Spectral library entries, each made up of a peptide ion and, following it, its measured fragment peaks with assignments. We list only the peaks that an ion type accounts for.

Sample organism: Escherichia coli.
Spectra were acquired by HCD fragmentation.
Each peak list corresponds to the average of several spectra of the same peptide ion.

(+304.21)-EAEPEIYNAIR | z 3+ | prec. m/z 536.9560
102.056=0.614 [immonium E]
136.077=0.437 [immonium Y]
158.093=0.105 [y1-NH3]
175.120=0.394 [y1]
199.109=0.451 [int. EP-CO]
227.104=0.608 [int. EP]
271.178=0.092 [y2-NH3]
278.115=0.126 [int. YN]
305.211=0.111 [tag ion]
349.153=0.114 [int. YNA]
359.243=0.118 [y3]
406.260=0.086 [a1]
434.255=1.000 [b1]
473.286=0.299 [y4]
477.298=0.107 [a2]
505.293=0.576 [b2]
606.342=0.182 [a3]
634.336=0.650 [b3]
636.351=0.630 [y5]
749.436=0.445 [y6]
860.442=0.233 [b5]
878.479=0.259 [y7]
975.533=0.263 [y8]
Probability correct: 99%

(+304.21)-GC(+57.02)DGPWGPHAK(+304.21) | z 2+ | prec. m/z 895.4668
110.072=0.090 [immonium H]
305.210=0.165 [tag ion]
362.231=0.266 [b1]
451.315=0.459 [y1]
522.352=0.391 [y2]
634.791=0.138 [b9++]
637.290=1.000 [b3]
659.411=0.104 [y3]
694.311=0.217 [b4]
756.464=0.299 [y4]
813.483=0.280 [y5]
949.447=0.245 [a6]
977.440=0.164 [b6]
1034.463=0.305 [b7]
1153.643=0.461 [y8]
1268.566=0.186 [b9]
1339.609=0.099 [b10]
Probability correct: 99%

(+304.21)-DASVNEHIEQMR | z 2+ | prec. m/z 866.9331
110.072=0.362 [immonium H]
175.120=0.441 [y1]
305.211=0.234 [tag ion]
420.240=1.000 [b1]
434.218=0.264 [y3]
491.279=0.081 [b2]
529.264=0.169 [b7++]
563.263=0.154 [y4]
578.309=0.212 [b3]
813.410=0.270 [y6]
857.935=0.075 [precursor-H2O++]
1056.501=0.149 [y8]
1057.514=0.162 [b7]
1242.584=0.144 [y10]
1313.649=0.365 [y11]
Probability correct: 99%